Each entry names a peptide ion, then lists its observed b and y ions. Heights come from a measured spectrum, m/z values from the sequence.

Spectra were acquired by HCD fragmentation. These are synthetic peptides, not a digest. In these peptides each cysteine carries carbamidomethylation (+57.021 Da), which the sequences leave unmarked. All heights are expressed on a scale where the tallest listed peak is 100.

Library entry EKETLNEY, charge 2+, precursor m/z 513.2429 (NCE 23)
BEGIN PEAKS
> 182.081:100 "y1"
> 258.145:4 "b2"
> 311.124:16 "y2"
> 425.167:22 "y3"
> 488.235:6 "b4"
> 601.319:9 "b5"
> 639.298:5 "y5"
> 715.362:12 "b6"
> 844.405:25 "b7"
END PEAKS

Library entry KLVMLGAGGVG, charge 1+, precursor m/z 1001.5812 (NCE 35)
BEGIN PEAKS
> 175.108:5 "y2"
> 242.186:22 "b2"
> 289.151:7 "y4"
> 341.255:52 "b3"
> 360.188:5 "y5"
> 417.209:12 "y6"
> 472.295:60 "b4"
> 530.293:28 "y7"
> 585.379:100 "b5"
> 642.401:32 "b6"
> 661.334:14 "y8"
> 713.438:55 "b7"
> 760.402:3 "y9"
> 770.459:22 "b8"
> 827.481:44 "b9"
> 926.549:46 "b10"
END PEAKS

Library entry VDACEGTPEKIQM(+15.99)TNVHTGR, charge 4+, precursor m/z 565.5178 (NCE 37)
BEGIN PEAKS
> 175.119:10 "y1"
> 215.103:100 "b2"
> 232.140:19 "y2"
> 235.627:15 "y4(2+)"
> 285.161:15 "y5(2+)"
> 286.140:16 "b3"
> 333.188:46 "y3"
> 342.183:2 "y6(2+)"
> 392.707:2 "y7(2+)"
> 434.231:6 "y11(3+)"
> 466.224:6 "y8(2+)"
> 470.247:78 "y4"
> 509.596:31 "y13(3+)"
> 530.254:6 "y9(2+)"
> 562.286:3 "y15(3+)"
> 569.315:31 "y5"
> 586.796:9 "y10(2+)"
> 605.300:4 "y16(3+)"
> 650.843:32 "y11(2+)"
> 658.644:5 "y17(3+)"
> 683.358:37 "y6"
> 715.364:11 "y12(2+)"
> 763.891:86 "y13(2+)"
> 784.406:38 "y7"
> 814.415:7 "y14(2+)"
> 842.925:21 "y15(2+)"
> 907.447:15 "y16(2+)"
> 931.441:19 "y8"
> 987.462:4 "y17(2+)"
> 1059.500:30 "y9"
> 1172.584:16 "y10"
> 1300.679:3 "y11"
> 1429.722:2 "y12"
END PEAKS

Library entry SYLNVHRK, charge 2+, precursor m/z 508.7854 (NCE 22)
BEGIN PEAKS
> 147.113:28 "y1"
> 251.103:66 "b2"
> 303.214:23 "y2"
> 327.196:12 "y5(2+)"
> 364.187:20 "b3"
> 383.738:100 "y6(2+)"
> 435.733:22 "b7(2+)"
> 440.273:54 "y3"
> 465.269:21 "y7(2+)"
> 539.341:23 "y4"
> 577.298:9 "b5"
> 653.384:58 "y5"
> 714.357:8 "b6"
> 766.468:44 "y6"
> 870.458:16 "b7"
END PEAKS

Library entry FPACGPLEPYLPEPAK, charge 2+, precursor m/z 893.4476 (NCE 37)
BEGIN PEAKS
> 147.113:17 "y1"
> 218.150:15 "y2"
> 245.128:24 "b2"
> 315.203:100 "y3"
> 316.166:10 "b3"
> 444.245:3 "y4"
> 476.196:5 "b4"
> 533.218:5 "b5"
> 541.298:60 "y5"
> 654.382:10 "y6"
> 743.354:4 "b7"
> 872.397:14 "b8"
> 914.498:36 "y8"
> 1043.541:4 "y9"
> 1132.513:6 "b10"
> 1245.597:3 "b11"
> 1253.678:6 "y11"
> 1310.699:8 "y12"
> 1470.730:3 "y13"
> 1541.767:2 "y14"
END PEAKS

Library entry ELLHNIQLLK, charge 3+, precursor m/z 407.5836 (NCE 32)
BEGIN PEAKS
> 147.113:100 "y1"
> 243.134:4 "b2"
> 260.197:54 "y2"
> 307.715:1 "y5(2+)"
> 373.281:42 "y3"
> 433.266:51 "y7(2+)"
> 489.808:12 "y8(2+)"
> 501.340:22 "y4"
> 546.350:1 "y9(2+)"
> 607.320:8 "b5"
> 614.424:8 "y5"
> 720.404:9 "b6"
> 728.466:21 "y6"
> 865.525:4 "y7"
END PEAKS

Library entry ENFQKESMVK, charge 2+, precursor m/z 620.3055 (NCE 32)
BEGIN PEAKS
> 147.113:100 "y1"
> 244.093:53 "b2"
> 246.181:44 "y2"
> 377.222:11 "y3"
> 391.161:13 "b3"
> 425.229:3 "y7(2+)"
> 432.198:2 "b7(2+)"
> 464.254:41 "y4"
> 498.763:36 "y8(2+)"
> 519.220:6 "b4"
> 555.784:34 "y9(2+)"
> 593.296:51 "y5"
> 647.315:3 "b5"
> 721.391:66 "y6"
> 776.357:9 "b6"
> 849.450:34 "y7"
> 863.389:14 "b7"
> 994.430:15 "b8"
> 996.518:36 "y8"
> 1093.498:8 "b9"
> 1110.561:2 "y9"
END PEAKS

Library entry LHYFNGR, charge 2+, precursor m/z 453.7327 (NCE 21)
BEGIN PEAKS
> 251.150:76 "b2"
> 346.183:3 "y3"
> 397.191:82 "y6(2+)"
> 414.214:13 "b3"
> 493.252:19 "y4"
> 656.315:100 "y5"
> 793.374:2 "y6"
END PEAKS

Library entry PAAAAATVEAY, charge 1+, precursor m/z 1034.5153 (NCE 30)
BEGIN PEAKS
> 169.097:17 "b2"
> 240.134:55 "b3"
> 311.171:95 "b4"
> 382.161:9 "y3"
> 382.208:100 "b5"
> 453.246:72 "b6"
> 554.293:46 "b7"
> 653.362:18 "b8"
> 782.404:31 "b9"
> 853.441:18 "b10"
END PEAKS